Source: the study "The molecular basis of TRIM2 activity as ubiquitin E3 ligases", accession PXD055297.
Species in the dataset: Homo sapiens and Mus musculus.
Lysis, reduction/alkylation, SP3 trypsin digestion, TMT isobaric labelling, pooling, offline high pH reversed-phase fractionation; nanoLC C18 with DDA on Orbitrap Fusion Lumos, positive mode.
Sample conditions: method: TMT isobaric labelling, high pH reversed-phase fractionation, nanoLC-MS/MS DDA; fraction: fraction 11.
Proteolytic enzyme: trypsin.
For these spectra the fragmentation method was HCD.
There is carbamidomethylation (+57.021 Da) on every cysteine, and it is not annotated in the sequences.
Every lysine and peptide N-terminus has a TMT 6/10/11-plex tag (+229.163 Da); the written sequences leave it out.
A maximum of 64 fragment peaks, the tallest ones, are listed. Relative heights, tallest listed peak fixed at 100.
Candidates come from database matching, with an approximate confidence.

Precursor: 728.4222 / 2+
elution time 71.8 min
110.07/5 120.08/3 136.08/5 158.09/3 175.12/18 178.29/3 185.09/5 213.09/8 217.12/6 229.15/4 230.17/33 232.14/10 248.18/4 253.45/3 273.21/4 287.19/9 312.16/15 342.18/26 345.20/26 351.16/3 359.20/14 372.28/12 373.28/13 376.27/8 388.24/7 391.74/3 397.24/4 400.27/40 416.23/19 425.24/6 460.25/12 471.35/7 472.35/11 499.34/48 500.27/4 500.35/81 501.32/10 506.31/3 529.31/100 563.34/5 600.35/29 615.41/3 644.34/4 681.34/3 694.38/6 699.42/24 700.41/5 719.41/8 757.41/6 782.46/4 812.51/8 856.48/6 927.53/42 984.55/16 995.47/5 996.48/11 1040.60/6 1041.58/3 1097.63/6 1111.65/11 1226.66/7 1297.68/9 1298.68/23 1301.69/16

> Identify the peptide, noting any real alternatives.
DAIAVLDGIPSR - 0.99

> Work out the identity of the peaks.
158.09 (y(1)-NH3), 175.12 (y(1)), 185.09 (internal PS), 230.17 (intact tag), 342.18 (y(3)-NH3), 345.20 (b(1)), 359.20 (y(3)), 388.24 (a(2)), 416.23 (b(2)), 501.32 (a(3)), 529.31 (b(3)), 600.35 (b(4)), 644.34 (y(6)), 699.42 (b(5)), 719.41 (p-H2O++), 757.41 (y(7)), 812.51 (b(6)), 856.48 (y(8)), 927.53 (b(7)), 984.55 (b(8)), 1040.60 (y(10)), 1097.63 (b(9)), 1111.65 (y(11))

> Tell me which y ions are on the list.
y1, y3, y6, y7, y8, y10 and y11.